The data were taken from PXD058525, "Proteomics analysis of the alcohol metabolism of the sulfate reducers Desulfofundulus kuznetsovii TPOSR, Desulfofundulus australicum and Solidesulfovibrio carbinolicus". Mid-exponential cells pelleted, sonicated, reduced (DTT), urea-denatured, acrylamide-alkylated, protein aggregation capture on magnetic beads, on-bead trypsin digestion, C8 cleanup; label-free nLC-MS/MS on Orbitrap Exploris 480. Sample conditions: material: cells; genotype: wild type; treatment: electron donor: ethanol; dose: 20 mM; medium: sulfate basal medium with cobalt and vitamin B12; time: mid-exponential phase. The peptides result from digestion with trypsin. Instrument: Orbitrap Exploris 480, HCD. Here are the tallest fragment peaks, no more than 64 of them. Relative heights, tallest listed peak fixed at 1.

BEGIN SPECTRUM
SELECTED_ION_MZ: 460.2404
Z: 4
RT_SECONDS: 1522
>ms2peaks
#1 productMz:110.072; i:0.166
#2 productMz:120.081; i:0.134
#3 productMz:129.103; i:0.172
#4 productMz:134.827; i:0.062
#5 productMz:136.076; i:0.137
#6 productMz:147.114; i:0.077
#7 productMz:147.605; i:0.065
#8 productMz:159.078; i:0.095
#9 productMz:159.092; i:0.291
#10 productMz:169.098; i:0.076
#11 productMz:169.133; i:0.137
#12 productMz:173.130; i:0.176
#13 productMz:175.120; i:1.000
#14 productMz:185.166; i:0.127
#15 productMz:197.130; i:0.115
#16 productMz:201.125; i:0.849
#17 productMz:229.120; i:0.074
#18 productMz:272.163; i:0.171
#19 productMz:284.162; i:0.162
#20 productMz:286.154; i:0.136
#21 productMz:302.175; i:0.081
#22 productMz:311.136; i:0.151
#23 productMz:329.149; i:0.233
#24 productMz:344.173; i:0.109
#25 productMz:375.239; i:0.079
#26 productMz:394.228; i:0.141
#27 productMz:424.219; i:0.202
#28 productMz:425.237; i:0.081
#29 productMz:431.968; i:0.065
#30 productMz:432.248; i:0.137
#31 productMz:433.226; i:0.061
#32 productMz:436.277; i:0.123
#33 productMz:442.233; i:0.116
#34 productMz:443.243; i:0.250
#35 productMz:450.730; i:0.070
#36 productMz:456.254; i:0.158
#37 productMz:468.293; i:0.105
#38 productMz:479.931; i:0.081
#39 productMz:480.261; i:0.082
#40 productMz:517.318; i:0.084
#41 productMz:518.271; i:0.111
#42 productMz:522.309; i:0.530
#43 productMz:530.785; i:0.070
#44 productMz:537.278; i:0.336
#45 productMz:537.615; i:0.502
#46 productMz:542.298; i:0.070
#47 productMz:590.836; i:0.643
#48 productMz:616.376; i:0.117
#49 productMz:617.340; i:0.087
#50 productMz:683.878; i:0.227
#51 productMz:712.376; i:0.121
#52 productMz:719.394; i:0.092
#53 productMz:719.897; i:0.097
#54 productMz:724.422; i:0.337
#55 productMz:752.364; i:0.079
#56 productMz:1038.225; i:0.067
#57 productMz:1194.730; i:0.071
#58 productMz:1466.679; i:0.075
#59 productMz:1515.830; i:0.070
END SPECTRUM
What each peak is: y1 +R (175.120), y3 +VT (375.239), y5 +AA (517.318), y6 +V (616.376), y8++ +RV (436.277), y10++ +GD (522.309), y11++ +H (590.836), y11+++ (394.228), y12++ +W (683.878), y12+++ (456.254), y13++ +A (719.394), y13+++ (479.931), y14+++ +D (518.271), y15+++ +G (537.278), b2 +DL (229.120), a2 (201.125), int. AVT (272.163), Imm-H (110.072), Imm-W (159.092), y13+++ isotope (480.261), y15+++ isotope (537.615), y13++ isotope (719.897)
Peptide call: DLGDAWHGDRVVAAVTR
Confidence: near certain
Elemental formula: C79H124N26O25; Matched intensity: 58%; Bonds covered: 11 of 16; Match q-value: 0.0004; Protein match: Ribonuclease R (rnr, A0A4P6HIZ6); Protein positions: 112-128; Residues the ladder does not order: D1-L2, G8-D9, R10-V11, V15-T16